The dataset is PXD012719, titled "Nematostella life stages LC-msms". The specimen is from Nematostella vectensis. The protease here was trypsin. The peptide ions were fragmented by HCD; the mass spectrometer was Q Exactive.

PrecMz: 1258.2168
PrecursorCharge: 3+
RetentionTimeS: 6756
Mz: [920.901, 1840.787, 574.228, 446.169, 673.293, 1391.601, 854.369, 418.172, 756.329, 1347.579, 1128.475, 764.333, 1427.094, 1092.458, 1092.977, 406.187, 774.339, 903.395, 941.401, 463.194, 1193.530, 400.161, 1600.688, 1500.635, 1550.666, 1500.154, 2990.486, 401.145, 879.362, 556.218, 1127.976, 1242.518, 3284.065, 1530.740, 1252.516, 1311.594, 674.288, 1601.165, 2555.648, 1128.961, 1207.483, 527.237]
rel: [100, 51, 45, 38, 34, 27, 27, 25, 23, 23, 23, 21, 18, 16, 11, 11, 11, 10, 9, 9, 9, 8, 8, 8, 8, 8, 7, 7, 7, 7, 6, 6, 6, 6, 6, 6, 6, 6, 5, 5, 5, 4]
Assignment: (-17.03)-QNGYQVTFASPLGGDAPMDPGSYQDWKDKDDAC(+57.02)R
Confidence: 90%
PTMs: cyclisation to pyroglutamate on the N-terminus and carbamidomethylation on C33
Elemental formula: C162H234N44O57S2
Theoretical neutral mass: 3771.6206 Da
Error: +2.1 ppm
Bonds covered: 13 of 33
Taxon: Nematostella vectensis
Residues whose order the peaks leave open: Q1-Y4, F8-S10, P11-L12, G13-D15, P17-D19, P20-D25, W26-K27, K29-D31, A32-R34
Ion assignments: 401.15 int. MDPG, 406.19 y3, 418.17 a4, 446.17 b4, 463.19 int. NGYQ, 556.22 b5-H2O, 574.23 b5, 673.29 b6, 756.33 b7-H2O, 764.33 y6, 774.34 b7, 879.36 y7, 903.40 b8-H2O, 920.90 y15++, 1092.46 y18++, 1127.98 y19++, 1193.53 y9, 1242.52 y22++, 1347.58 y24++, 1500.15 y27++, 1550.67 y28++, 1840.79 y15